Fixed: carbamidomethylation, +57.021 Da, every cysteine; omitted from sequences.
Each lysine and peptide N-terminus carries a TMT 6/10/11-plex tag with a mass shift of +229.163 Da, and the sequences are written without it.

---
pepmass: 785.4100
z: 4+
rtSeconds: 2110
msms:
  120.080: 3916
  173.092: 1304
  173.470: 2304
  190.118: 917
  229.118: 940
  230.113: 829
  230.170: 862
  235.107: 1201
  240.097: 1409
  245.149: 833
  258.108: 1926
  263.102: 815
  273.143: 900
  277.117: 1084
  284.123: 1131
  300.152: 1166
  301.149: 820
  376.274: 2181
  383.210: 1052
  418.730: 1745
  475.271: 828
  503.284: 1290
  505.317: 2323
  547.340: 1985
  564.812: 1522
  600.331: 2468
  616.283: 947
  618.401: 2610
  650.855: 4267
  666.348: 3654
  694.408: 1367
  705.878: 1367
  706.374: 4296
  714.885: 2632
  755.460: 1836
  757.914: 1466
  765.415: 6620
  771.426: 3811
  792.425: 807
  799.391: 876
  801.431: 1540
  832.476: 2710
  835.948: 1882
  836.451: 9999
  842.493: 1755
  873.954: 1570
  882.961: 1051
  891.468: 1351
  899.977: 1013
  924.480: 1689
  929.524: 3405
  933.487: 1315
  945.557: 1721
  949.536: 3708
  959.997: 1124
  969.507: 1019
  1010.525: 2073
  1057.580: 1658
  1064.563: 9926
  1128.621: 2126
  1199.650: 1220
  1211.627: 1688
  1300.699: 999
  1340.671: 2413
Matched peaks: [(836.45, "b5"), (1064.56, "b7"), (765.42, "b4"), (706.37, "y11-17^2"), (650.86, "y10^2"), (120.08, "imm(F)"), (771.43, "y12^2"), (949.54, "b6"), (666.35, "b3"), (929.52, "y6"), (714.89, "y11^2"), (618.40, "y3"), (600.33, "y9^2"), (1340.67, "b9"), (505.32, "y2"), (376.27, "y1"), (1128.62, "y8"), (258.11, "int. EQ"), (835.95, "y13^2"), (755.46, "y4"), (842.49, "y5"), (1211.63, "b8"), (1057.58, "y7"), (564.81, "y8^2"), (240.10, "int. EQ-18"), (705.88, "y11-18^2"), (891.47, "y14-17^2"), (173.09, "int. TA"), (503.28, "b2"), (1199.65, "y9"), (235.11, "int. DF-28"), (300.15, "int. ALD"), (277.12, "int. FE"), (899.98, "y14^2"), (1300.70, "y10"), (229.12, "int. LD"), (230.17, "cleaved tag"), (230.11, "int. QT"), (301.15, "int. QTA"), (263.10, "int. DF")]
First choice: LCYVALDFEQEIQTAAQSSHLEK (prob. 99%)
Modifications: only the fixed ones | Elemental formula: C133[13C]8H222N32[15N]2O44S | Precursor error: -0.0 ppm | Share of listed intensity explained: 75% | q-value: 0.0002 | Measured neutral mass: 3137.611 Da

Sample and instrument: Origin (species): Thermochaetoides thermophila. Experimental condition: strain: CGMCC 3.17990; material: mycelium; medium: CCM medium; time: 3 days growth; temperature: 30, 50 and 55 °C mixed in one TMT set; fraction: 9. Proteins were subjected to digestion with trypsin. For these measurements the instrument was Q Exactive Plus and fragmentation was done by HCD.